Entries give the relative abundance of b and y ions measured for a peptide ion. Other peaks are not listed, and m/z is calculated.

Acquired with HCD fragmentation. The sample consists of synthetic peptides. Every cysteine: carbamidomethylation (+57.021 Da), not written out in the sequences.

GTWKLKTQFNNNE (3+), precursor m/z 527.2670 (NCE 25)
148.060 88 y1
159.076 26 b2
262.103 9 y2
345.156 15 b3
357.719 8 b6 2+
408.242 5 b7 2+
472.272 11 b8 2+
545.806 34 b9 2+
586.335 9 b5
602.827 51 b10 2+
659.849 100 b11 2+
714.430 22 b6
716.870 63 b12 2+

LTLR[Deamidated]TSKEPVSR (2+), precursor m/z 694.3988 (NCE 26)
175.119 11 y1
215.139 20 b2
452.248 6 y8 2+
458.272 49 y4
485.308 7 b4
530.791 23 y9 2+
586.356 2 b5
587.333 72 y10 2+
637.857 22 y11 2+
715.410 12 y6
801.483 3 b7
802.442 33 y7
903.489 100 y8
930.525 20 b8
1060.575 8 y9
1173.659 6 y10

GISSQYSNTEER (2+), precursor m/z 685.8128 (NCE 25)
171.113 29 b2
175.119 6 y1
258.145 19 b3
304.162 10 y2
345.177 4 b4
433.204 9 y3
449.699 1 y7 2+
473.235 14 b5
513.728 12 y8 2+
534.252 14 y4
557.244 11 y9 2+
600.760 31 y10 2+
636.299 11 b6
648.295 20 y5
657.302 1 y11 2+
723.331 3 b7
735.327 83 y6
837.374 1 b8
898.390 100 y7
938.421 1 b9
1026.449 24 y8
1067.464 1 b10
1113.481 21 y9
1200.513 34 y10

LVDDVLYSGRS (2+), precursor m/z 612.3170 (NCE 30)
106.050 4 y1
213.160 42 b2
262.151 1 y2
319.172 10 y3
328.187 15 b3
406.204 26 y4
443.214 43 b4
542.282 13 b5
569.268 64 y5
655.366 2 b6
682.352 82 y6
781.420 23 y7
896.447 21 y8
1011.474 100 y9
1110.543 10 y10

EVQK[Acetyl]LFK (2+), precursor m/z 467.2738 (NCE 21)
147.113 84 y1
229.118 26 b2
294.181 100 y2
353.218 59 y5 2+
402.753 4 y6 2+
407.265 63 y3
527.282 4 b4
577.371 75 y4
640.366 3 b5
705.429 96 y5
787.435 4 b6